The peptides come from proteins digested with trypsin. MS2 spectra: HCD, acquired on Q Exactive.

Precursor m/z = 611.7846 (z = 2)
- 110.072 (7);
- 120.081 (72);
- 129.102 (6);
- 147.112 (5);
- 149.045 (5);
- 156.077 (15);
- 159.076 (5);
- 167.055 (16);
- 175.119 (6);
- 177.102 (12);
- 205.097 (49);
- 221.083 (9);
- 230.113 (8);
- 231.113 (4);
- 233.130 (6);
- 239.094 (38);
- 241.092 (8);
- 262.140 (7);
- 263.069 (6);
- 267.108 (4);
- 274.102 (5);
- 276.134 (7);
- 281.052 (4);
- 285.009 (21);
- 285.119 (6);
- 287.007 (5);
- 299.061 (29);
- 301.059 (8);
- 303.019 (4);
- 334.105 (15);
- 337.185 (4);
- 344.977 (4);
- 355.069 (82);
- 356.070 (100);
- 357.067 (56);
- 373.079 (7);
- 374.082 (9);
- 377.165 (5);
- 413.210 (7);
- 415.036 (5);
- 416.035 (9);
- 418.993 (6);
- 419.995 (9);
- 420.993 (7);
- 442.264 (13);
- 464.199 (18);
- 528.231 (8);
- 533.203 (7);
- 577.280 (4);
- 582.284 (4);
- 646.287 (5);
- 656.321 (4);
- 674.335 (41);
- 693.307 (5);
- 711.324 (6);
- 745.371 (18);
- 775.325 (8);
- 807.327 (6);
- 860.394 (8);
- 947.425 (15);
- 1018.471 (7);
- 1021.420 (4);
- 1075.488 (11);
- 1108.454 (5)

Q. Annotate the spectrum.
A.
m/z 120.081: imm(F)
m/z 129.102: y1-H2O
m/z 147.112: y1
m/z 177.102: a2
m/z 205.097: b2
m/z 262.140: y2
m/z 274.102: int(ASD)
m/z 276.134: b3
m/z 377.165: y3
m/z 464.199: y4
m/z 528.231: int(PLSDD)
m/z 577.280: y5
m/z 646.287: b7
m/z 656.321: y6-H2O
m/z 674.335: y6
m/z 745.371: y7
m/z 860.394: y8
m/z 947.425: y9
m/z 1018.471: y10
m/z 1075.488: y11

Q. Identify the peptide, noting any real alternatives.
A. FGASDAPLSDDK
Probability: 99%